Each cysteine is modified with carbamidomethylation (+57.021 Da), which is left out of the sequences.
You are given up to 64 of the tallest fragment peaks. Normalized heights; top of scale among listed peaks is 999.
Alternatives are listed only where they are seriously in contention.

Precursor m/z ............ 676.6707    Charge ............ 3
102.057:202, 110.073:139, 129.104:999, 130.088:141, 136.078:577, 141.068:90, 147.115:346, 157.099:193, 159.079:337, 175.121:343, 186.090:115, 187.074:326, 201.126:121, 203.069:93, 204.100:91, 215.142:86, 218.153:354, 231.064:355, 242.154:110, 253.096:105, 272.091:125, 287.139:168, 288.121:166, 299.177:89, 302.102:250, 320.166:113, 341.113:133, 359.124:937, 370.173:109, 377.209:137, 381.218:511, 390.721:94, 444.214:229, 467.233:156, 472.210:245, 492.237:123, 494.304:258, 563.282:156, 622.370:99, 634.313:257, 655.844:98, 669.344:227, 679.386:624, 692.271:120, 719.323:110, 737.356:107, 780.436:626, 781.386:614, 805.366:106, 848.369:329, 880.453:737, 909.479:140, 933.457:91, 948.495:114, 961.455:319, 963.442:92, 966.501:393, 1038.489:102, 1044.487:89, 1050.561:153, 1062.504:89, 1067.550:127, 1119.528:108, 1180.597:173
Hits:
  GVYFHDELTGETGQIYAK | 99%
Modified residues: none; Molecular formula: C92H134N22O30; Calculated monoisotopic mass: 2026.9636 Da; Explained intensity: 64%; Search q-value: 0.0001; Protein: Alpha-glycerophosphate oxidase (RAK27_15370, A0AAW9JXK7); Residues: 208-225; Organism: Carnobacterium maltaromaticum; Observed mass: 2026.990 Da; Order not shown by the fragments: G1-V2, H5-D6
Interpreted peaks:
102.057  E immonium
110.073  H immonium
129.104  a2
130.088  y1-NH3
136.078  Y immonium
141.068  internal TG-H2O
147.115  y1
157.099  b2
159.079  internal TG
186.090  internal GQ
187.074  internal GE
201.126  y2-NH3
215.142  internal LT
218.153  y2
242.154  internal QI
253.096  internal HD
287.139  internal TGQ
288.121  internal TGE
299.177  internal GQI
320.166  b3
381.218  y3
390.721  y7^2
467.233  b4
494.304  y4
622.370  y5
679.386  y6
719.323  b6
780.436  y7
781.386  y14^2
848.369  b7
909.479  y8
933.457  a8
948.495  y9-H2O
961.455  b8
966.501  y9
1044.487  b9-H2O
1062.504  b9
1067.550  y10
1119.528  b10

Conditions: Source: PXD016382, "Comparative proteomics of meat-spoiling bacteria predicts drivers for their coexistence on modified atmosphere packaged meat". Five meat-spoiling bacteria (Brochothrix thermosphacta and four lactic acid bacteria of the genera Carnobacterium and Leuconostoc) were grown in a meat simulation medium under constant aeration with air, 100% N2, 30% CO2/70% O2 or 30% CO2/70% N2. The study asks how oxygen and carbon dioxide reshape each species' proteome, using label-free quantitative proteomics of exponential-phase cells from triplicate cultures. Conditions of this sample: material: bacterial cells; medium: meat simulation medium; time: exponential growth phase. Digestion enzyme: trypsin. Mass spectrometer: Q Exactive HF-X. Fragmentation method: HCD.